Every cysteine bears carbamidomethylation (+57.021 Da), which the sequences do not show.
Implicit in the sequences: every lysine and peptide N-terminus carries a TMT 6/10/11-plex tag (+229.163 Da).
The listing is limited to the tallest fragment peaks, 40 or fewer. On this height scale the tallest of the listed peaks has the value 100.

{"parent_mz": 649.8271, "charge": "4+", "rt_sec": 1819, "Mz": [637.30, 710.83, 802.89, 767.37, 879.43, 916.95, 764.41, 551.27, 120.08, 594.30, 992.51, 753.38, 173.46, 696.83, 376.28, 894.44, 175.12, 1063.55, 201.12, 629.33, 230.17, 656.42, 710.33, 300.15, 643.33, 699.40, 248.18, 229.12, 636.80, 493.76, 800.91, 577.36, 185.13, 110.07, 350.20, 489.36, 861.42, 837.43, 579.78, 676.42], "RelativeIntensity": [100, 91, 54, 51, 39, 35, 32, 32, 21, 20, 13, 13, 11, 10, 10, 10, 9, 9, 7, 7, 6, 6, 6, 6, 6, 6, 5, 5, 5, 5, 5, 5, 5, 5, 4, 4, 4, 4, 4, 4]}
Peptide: RTPDGTEN[+0.9840]GDFLALDLGGTNFR (prob. 0.98)
Calculated mass: 2595.2768 Da
Precursor error: +1.0 ppm
Share of listed intensity explained: 83%
Source protein: Hexokinase-1 (HK1, P19367)
Organism: Homo sapiens
Residues the ladder does not order: R1-D4, G5-E7, L16-G17, G18-F21
Fragment matches: 120.08 F immonium; 175.12 y1+; 185.13 int LA; 201.12 int LD-CO; 229.12 int LD; 230.17 intact tag; 300.15 int ALD; 350.20 b4++; 493.76 b7++; 551.27 b8++; 579.78 b9++; 594.30 y5+; 637.30 b10++; 699.40 b4+; 710.83 b11++; 764.41 y7+; 767.37 b12++; 802.89 b13++; 861.42 y8-H2O+; 879.43 y8+; 916.95 b15++; 992.51 y9+; 1063.55 y10+

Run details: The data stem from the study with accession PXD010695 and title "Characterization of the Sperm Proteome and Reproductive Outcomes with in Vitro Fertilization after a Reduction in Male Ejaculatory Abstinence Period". The sample analysed here came from Homo sapiens. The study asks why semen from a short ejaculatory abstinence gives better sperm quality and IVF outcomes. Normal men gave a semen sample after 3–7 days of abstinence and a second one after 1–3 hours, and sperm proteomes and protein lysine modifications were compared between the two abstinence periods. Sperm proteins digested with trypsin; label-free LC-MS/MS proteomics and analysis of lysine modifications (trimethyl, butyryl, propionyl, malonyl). Sample details: material: sperm from semen; clinical group: normal. Digestion enzyme: trypsin. Spectra from Orbitrap Fusion, fragmentation method HCD.